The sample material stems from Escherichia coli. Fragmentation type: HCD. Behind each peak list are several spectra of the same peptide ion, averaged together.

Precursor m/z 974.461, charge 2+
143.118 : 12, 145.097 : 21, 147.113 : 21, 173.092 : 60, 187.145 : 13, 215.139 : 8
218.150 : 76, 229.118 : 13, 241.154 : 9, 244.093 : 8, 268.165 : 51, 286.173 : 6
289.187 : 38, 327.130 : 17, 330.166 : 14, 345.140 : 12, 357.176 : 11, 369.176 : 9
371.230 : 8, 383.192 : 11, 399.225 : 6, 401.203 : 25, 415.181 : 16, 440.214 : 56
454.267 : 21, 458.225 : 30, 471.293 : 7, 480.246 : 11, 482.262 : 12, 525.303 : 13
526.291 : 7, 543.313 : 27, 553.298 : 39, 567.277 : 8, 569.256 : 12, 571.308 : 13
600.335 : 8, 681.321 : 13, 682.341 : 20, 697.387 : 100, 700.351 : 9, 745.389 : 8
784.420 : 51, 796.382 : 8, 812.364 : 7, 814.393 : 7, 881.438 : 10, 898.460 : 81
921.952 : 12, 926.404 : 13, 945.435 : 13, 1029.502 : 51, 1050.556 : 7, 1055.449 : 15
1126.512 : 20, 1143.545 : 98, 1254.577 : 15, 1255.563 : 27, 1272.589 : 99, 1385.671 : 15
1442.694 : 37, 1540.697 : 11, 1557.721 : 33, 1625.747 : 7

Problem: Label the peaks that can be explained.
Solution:
- 145.097: a(2)
- 147.113: y(1)
- 173.092: b(2)
- 218.150: y(2)
- 268.165: b(3)-H2O
- 286.173: b(3)
- 289.187: y(3)
- 330.166: internal-TID
- 357.176: internal-LEN
- 371.230: y(4)-NH3
- 383.192: b(4)-H2O
- 399.225: internal-IDGL
- 401.203: b(4)
- 415.181: internal-DGLE
- 440.214: b(5)-H2O
- 458.225: b(5)
- 543.313: a(6)
- 553.298: b(6)-H2O
- 571.308: b(6)
- 682.341: b(7)-H2O
- 700.351: b(7)
- 745.389: y(7)
- 796.382: b(8)-H2O
- 814.393: b(8)
- 945.435: b(9)

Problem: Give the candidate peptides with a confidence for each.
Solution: ATIDGLENMNS[+57.0215]PEMVAAK (prob. 0.99)

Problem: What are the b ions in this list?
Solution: b2, b3, b4, b5, b6, b7, b8 and b9.